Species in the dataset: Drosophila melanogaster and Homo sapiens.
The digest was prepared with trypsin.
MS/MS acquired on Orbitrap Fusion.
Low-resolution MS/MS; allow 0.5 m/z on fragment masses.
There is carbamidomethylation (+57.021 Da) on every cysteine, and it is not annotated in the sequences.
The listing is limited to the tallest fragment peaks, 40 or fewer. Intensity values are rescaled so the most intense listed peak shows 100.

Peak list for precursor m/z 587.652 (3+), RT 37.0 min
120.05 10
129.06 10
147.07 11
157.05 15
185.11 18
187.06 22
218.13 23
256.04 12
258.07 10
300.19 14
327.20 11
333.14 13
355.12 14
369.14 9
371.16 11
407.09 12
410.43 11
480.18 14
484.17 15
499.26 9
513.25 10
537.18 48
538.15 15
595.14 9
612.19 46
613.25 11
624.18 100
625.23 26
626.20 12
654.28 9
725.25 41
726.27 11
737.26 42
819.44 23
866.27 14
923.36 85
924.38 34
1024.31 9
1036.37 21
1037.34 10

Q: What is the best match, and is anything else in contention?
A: {"LAAVEQLLGEISGFDAK": "99%"}

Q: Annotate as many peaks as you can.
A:
mz,ion
147.07,y1
218.13,y2
333.14,y3
480.18,y4
537.18,y5
624.18,y6
737.26,y7
369.14,y7 2+
866.27,y8
923.36,y9
1036.37,y10
185.11,b2
256.04,b3
355.12,b4
484.17,b5
612.19,b6
725.25,b7
513.25,b10 2+
595.14,b6-NH3
157.05,a2
120.05,immonium F
538.15,y5 M+1
613.25,b6 M+1
625.23,y6 M+1
726.27,b7 M+1
924.38,y9 M+1
1037.34,y10 M+1

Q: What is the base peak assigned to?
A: m/z 624.18: y6, the last 6 residues (SGFDAK), charge 1+.